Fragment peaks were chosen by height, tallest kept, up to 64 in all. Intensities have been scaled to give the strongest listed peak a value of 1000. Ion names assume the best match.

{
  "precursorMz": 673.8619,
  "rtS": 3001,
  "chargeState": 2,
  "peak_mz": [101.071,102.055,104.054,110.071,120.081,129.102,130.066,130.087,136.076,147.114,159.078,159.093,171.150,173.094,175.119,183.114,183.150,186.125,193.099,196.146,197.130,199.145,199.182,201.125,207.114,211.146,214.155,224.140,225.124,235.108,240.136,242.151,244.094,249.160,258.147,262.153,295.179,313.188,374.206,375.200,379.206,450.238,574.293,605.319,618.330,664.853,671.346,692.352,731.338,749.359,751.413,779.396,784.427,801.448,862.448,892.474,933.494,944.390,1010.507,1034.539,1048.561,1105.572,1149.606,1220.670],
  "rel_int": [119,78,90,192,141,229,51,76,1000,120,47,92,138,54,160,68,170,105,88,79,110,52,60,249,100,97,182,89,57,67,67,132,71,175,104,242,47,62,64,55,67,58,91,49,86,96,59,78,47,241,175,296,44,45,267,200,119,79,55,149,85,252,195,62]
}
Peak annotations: {"101.071": "a1", "104.054": "immonium M", "175.119": "y1", "214.155": "a2", "224.140": "b2-H2O", "225.124": "b2-NH3", "242.151": "b2", "262.153": "y2", "295.179": "b3-H2O", "313.188": "b3", "618.330": "y5", "664.853": "prec-H2O²⁺", "749.359": "y6", "862.448": "y7", "933.494": "y8", "1034.539": "y9", "1105.572": "y10"}
What it could be:
1. QLATAIMQIDSR, very high
Molecular formula: C56H99N17O19S
Calculated mass: 1345.7024 Da
Precursor error: +5.1 ppm
Cleavages seen: 8 of 11
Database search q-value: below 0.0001
Source protein: DNA mismatch repair protein MSH1, mitochondrial (MSH1, P25846)
Protein positions: 357-368
Precursor neutral mass: 1345.709 Da
Order taken from the database: Q1-L2, Q8-D10

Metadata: The sample was obtained from Saccharomyces cerevisiae. Sample details: material: mitochondria; genotype: wild type; method: Orbitrap Exploris 480, DDA positive mode. The digest was prepared with trypsin. Spectra were acquired by HCD fragmentation.